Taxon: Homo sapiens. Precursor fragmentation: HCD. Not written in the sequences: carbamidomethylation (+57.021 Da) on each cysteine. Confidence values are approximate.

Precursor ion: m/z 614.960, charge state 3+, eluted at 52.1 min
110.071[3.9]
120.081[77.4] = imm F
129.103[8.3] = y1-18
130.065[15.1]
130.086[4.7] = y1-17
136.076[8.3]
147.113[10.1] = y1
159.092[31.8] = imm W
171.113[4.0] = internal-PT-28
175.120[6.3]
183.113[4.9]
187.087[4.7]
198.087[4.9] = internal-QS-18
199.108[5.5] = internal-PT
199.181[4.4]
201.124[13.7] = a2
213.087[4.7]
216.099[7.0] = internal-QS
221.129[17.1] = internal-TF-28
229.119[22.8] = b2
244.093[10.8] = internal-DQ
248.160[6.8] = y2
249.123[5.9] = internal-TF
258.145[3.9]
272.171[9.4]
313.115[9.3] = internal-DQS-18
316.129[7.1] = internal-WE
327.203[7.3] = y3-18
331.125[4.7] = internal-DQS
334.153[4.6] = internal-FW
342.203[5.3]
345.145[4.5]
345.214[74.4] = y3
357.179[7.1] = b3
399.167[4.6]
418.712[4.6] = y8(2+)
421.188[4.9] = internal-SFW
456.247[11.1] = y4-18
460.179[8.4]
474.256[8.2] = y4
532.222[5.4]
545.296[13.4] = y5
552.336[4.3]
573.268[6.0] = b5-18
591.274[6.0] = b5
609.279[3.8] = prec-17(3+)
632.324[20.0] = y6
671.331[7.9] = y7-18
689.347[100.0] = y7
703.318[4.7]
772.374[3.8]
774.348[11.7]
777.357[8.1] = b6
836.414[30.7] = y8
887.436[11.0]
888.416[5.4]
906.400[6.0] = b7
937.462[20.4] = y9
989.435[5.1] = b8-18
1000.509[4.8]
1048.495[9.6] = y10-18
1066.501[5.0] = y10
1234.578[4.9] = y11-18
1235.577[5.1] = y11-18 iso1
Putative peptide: IDQSFWETFGSAEPTK [0.99]
Modified residues: none; Chemical formula: C84H119N19O28; Calculated mass: 1841.8472 Da; Explained intensity: 82%; Cleavages seen: 13 of 15